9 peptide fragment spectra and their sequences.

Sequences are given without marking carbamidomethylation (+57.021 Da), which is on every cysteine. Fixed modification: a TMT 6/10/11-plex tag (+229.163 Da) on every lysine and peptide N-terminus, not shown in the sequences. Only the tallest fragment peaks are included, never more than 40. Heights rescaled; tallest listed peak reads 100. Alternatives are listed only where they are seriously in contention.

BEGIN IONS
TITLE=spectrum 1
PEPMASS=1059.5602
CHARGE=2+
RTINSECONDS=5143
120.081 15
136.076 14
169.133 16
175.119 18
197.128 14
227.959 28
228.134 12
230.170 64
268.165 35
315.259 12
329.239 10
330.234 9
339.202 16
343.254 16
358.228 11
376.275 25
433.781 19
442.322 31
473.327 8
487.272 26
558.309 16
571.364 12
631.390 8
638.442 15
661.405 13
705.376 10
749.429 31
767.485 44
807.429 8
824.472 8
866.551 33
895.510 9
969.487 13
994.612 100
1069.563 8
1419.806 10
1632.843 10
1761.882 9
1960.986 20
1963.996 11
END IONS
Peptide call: QEAFTYVSVDLGQIYR (highly likely, 90%)
Formula: C94[13C]4H149N22[15N]O29
Share of listed intensity explained: 29%
Species: Drosophila melanogaster
Stretches of unproven order: T5-Y6, V7-D10, L11-Y15
Assigned peaks: [(230.170, "whole tag"), (749.429, "y6"), (487.272, "b2"), (175.119, "y1"), (558.309, "b3"), (120.081, "imm. F"), (136.076, "imm. Y"), (969.487, "b6"), (358.228, "b1"), (705.376, "b4"), (330.234, "a1")]

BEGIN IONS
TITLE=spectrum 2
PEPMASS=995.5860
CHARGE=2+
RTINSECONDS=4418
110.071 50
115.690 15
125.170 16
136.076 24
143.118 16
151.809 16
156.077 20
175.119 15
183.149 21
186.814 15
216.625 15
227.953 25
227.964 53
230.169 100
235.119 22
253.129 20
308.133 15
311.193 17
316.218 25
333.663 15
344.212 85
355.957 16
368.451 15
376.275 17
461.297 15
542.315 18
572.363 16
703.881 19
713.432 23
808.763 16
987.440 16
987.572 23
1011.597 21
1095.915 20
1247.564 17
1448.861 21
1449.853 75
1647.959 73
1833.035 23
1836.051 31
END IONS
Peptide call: NPTPIQVQGLPTVLAGR (highly likely, 90%)
Formula: C86[13C]4H153N24[15N]O25
Share of listed intensity explained: 29%
Species: Drosophila melanogaster
Stretches of unproven order: P2-T3, P4-V7, Q8-L10, P11-G16
Assigned peaks: [(230.169, "whole tag"), (344.212, "b1"), (316.218, "a1"), (713.432, "y7"), (1448.861, "y14"), (1011.597, "y10"), (542.315, "b3"), (175.119, "y1")]

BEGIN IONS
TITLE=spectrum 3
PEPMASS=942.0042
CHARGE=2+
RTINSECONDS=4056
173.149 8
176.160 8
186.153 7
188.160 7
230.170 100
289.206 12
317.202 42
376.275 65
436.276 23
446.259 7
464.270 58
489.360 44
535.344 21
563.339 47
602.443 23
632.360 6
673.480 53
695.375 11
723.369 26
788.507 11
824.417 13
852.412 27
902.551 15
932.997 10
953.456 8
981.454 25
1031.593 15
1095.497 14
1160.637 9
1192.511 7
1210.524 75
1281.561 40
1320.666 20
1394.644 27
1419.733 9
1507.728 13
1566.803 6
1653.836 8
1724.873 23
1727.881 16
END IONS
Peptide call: SFVCEENDALLK (almost certain, 99%)
Formula: C77[13C]8H137N17[15N]2O26S
Share of listed intensity explained: 91%
Species: Drosophila melanogaster
Stretches of unproven order: none
Assigned peaks: [(230.170, "whole tag"), (1210.524, "b8"), (376.275, "y1"), (464.270, "b2"), (673.480, "y4"), (563.339, "b3"), (489.360, "y2"), (317.202, "b1"), (1281.561, "b9"), (852.412, "b5"), (1394.644, "b10"), (723.369, "b4"), (981.454, "b6"), (602.443, "y3"), (436.276, "a2"), (535.344, "a3"), (1320.666, "y9"), (902.551, "y6"), (1031.593, "y7"), (1095.497, "b7"), (1507.728, "b11"), (824.417, "a5"), (289.206, "a1"), (695.375, "a4"), (788.507, "y5"), (932.997, "prec-H2O 2+"), (1419.733, "y10"), (1160.637, "y8"), (953.456, "a6"), (446.259, "b2-H2O"), (1192.511, "b8-H2O"), (1566.803, "y11")]

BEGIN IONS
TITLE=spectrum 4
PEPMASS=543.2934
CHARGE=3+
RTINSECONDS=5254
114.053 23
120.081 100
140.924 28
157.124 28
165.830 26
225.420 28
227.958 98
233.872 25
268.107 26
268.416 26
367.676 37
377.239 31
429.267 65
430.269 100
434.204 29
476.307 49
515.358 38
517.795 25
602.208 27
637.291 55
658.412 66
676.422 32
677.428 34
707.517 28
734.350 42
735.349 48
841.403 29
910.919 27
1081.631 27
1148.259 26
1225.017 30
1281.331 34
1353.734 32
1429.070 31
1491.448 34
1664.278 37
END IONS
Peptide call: FVISFAPGEFER (highly likely, 90%)
Formula: C75[13C]4H115N16[15N]O20
Share of listed intensity explained: 31%
Species: Drosophila melanogaster
Stretches of unproven order: I3-S4, F5-A6, G8-R12
Assigned peaks: [(120.081, "imm. F"), (658.412, "b4-H2O"), (637.291, "y5"), (476.307, "b2"), (734.350, "y6"), (367.676, "y6 2+"), (676.422, "b4"), (377.239, "b1"), (434.204, "y3-NH3")]

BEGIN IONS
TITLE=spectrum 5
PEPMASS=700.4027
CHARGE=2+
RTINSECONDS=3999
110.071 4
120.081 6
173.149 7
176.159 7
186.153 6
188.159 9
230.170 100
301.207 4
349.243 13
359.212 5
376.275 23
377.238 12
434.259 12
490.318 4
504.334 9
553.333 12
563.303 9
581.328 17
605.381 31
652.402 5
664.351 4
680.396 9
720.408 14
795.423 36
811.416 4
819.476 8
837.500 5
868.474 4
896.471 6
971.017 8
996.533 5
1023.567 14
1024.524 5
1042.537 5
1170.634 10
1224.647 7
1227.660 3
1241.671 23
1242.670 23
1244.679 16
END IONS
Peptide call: FGFVDTQK (almost certain, 99%)
Formula: C60[13C]8H104N12[15N]2O17
Share of listed intensity explained: 68%
Stretches of unproven order: none
Assigned peaks: [(230.170, "whole tag"), (795.423, "b5"), (605.381, "y3"), (376.275, "y1"), (581.328, "b3"), (1023.567, "y7"), (720.408, "y4"), (349.243, "a1"), (553.333, "a3"), (434.259, "b2"), (377.238, "b1"), (680.396, "b4"), (504.334, "y2"), (819.476, "y5"), (896.471, "b6"), (120.081, "imm. F"), (1024.524, "b7"), (652.402, "a4"), (996.533, "a7"), (868.474, "a6")]

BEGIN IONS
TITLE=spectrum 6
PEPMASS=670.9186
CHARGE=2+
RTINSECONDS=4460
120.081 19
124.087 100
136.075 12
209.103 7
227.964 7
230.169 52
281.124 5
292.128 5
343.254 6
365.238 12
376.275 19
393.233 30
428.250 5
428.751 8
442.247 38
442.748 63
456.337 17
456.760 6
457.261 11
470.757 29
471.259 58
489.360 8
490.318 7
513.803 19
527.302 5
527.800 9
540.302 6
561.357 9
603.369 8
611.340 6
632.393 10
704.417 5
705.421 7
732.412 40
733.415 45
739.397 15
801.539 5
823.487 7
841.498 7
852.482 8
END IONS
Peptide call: YFAQIIK (almost certain, 99%)
Formula: C60[13C]8H107N11[15N]2O14
Share of listed intensity explained: 26%
Stretches of unproven order: none
Assigned peaks: [(230.169, "whole tag"), (393.233, "b1"), (376.275, "y1"), (120.081, "imm. F"), (739.397, "b4"), (136.075, "imm. Y"), (365.238, "a1"), (489.360, "y2"), (852.482, "b5"), (611.340, "b3"), (540.302, "b2"), (801.539, "y5")]

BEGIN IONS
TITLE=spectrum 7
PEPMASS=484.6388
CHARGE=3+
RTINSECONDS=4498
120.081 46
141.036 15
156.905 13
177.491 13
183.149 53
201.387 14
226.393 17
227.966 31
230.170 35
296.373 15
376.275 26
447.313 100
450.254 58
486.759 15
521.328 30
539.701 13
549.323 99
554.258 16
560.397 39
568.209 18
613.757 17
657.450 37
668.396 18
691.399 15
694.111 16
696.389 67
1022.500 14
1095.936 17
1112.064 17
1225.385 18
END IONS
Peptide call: YGVFVPIAK (almost certain, 99%)
Formula: C66[13C]8H116N12[15N]2O15
Share of listed intensity explained: 61%
Stretches of unproven order: Y1-G2
Assigned peaks: [(447.313, "y2"), (549.323, "b3"), (696.389, "b4"), (450.254, "b2"), (120.081, "imm. F"), (560.397, "y3"), (657.450, "y4"), (230.170, "whole tag"), (521.328, "a3"), (376.275, "y1"), (668.396, "a4")]

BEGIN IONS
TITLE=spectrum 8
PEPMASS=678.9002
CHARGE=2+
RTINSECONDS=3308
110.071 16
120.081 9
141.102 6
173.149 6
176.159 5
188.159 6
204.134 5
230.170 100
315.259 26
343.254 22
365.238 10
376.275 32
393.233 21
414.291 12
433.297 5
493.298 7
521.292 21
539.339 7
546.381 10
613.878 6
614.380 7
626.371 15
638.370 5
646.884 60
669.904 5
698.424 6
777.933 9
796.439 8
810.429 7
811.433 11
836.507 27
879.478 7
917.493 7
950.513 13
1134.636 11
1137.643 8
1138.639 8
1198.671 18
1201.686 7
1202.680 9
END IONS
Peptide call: YQPISYK (almost certain, 99%)
Formula: C59[13C]8H103N11[15N]2O16
Share of listed intensity explained: 41%
Stretches of unproven order: P3-I4
Assigned peaks: [(230.170, "whole tag"), (376.275, "y1"), (836.507, "y5"), (393.233, "b1"), (521.292, "b2"), (626.371, "y3"), (365.238, "a1"), (493.298, "a2"), (539.339, "y2")]

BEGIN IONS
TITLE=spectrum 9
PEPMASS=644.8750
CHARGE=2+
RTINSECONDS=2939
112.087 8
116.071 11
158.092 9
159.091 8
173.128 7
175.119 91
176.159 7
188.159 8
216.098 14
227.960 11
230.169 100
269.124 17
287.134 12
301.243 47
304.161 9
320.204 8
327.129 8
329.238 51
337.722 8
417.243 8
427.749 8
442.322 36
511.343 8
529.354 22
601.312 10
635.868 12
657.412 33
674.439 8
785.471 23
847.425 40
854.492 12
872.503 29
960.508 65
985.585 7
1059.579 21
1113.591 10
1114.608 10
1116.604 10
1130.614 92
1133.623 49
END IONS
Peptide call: VISQQSLER (almost certain, 99%)
Formula: C52[13C]4H98N15[15N]O18
Share of listed intensity explained: 67%
Stretches of unproven order: none
Assigned peaks: [(230.169, "whole tag"), (175.119, "y1"), (960.508, "y8"), (329.238, "b1"), (301.243, "a1"), (847.425, "y7"), (442.322, "b2"), (657.412, "b4"), (872.503, "b6"), (785.471, "b5"), (529.354, "b3"), (216.098, "int. SQ"), (854.492, "b6-H2O"), (287.134, "y2-NH3"), (635.868, "prec-H2O 2+"), (158.092, "y1-NH3"), (304.161, "y2"), (112.087, "imm. R-NH3"), (417.243, "y3"), (511.343, "b3-H2O"), (985.585, "b7")]

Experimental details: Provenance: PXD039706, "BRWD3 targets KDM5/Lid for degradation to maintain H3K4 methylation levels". Organism of origin: Drosophila melanogaster. The enzyme used for digestion was trypsin. The instrument was Orbitrap Fusion, and the fragmentation method was HCD.